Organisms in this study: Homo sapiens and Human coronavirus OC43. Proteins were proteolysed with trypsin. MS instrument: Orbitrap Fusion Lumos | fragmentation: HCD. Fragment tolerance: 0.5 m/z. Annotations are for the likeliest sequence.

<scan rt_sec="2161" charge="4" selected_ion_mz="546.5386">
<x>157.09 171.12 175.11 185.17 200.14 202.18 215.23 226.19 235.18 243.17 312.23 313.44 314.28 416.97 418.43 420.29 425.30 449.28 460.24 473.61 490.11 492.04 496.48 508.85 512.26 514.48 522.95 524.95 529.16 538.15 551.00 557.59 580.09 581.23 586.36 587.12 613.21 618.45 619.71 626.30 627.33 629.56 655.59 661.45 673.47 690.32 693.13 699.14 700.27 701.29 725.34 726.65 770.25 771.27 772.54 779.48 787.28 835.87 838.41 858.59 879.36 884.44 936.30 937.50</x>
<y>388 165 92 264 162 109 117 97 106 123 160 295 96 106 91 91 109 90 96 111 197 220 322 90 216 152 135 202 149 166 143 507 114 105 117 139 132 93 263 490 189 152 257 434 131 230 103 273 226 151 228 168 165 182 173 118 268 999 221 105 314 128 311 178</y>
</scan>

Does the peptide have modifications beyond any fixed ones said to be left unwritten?
Modifications to report: none.

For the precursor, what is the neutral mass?
2182.125 Da, i.e. (m/z − 1.00728) × 4.

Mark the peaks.
y14++	835.87
y14+++	557.59
y5	626.30
a2 or y1-H2O	157.09
y15++	879.36
y16++ or b17++	936.30
b2	185.17
y6	725.34
y7	838.41
y4	512.26
y5 13C	627.33
y8	937.50
y2	312.23
y9++	551.00
b12++	673.47
b14++	779.48
b9++	473.61
y3	425.30
y11++	693.13
y1	175.11

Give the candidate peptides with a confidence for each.
LAQNSPSTFHYVLVNSLHR
Confidence in the match: 0.99
Alternatives: none

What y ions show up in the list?
y1, y2, y3, y4, y5, y6, y7, y8, y9, y11, y14 and y15.

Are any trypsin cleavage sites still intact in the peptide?
No, none.

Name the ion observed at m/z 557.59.
The signal at m/z 557.59 is annotated y14+++: the last 14 residues (PSTFHYVLVNSLHR), charge 3+.

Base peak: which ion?
That peak, m/z 835.87, is y14++: the last 14 residues (PSTFHYVLVNSLHR), charge 2+.